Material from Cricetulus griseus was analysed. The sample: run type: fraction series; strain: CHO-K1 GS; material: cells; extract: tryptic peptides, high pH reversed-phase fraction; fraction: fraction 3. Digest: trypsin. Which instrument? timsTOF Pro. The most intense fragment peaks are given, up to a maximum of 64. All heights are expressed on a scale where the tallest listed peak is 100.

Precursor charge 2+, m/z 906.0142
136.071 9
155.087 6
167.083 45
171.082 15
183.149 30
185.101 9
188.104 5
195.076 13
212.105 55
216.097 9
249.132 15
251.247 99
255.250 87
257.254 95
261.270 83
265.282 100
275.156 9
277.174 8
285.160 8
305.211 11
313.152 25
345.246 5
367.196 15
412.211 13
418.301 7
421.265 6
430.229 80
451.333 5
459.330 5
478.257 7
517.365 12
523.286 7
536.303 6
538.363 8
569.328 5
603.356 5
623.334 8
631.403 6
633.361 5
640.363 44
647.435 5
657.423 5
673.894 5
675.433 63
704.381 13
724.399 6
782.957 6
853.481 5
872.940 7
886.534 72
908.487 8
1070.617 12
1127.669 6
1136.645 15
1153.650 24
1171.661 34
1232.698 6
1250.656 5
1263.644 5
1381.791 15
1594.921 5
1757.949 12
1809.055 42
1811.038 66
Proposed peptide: (tmtpro)-LVGTPNPSTPLPNTV
Conf.: 99%
Modified residues: a TMTpro tag on the N-terminus; Molecular formula: C75[13C]7H136N18[15N]2O25; Monoisotopic mass: 1810.0161 Da; Precursor mass error: -1.2 ppm; Explained intensity: 31%; Backbone bonds with an ion: 7 of 14; Order not shown by the fragments: G3-T4, P5-N6, P7-S8, P10-L11, P12-V15
Ion assignments:
430.229 → y4
886.534 → b6
675.433 → b4
640.363 → y6
1171.661 → b9
313.152 → internal-TPN
1153.650 → b9-18
1381.791 → b11
412.211 → y4-18
517.365 → b2
1070.617 → b8
305.211 → whole tag
623.334 → y6-17
418.301 → b1
523.286 → internal-PLPNT
657.423 → b4-18
647.435 → a4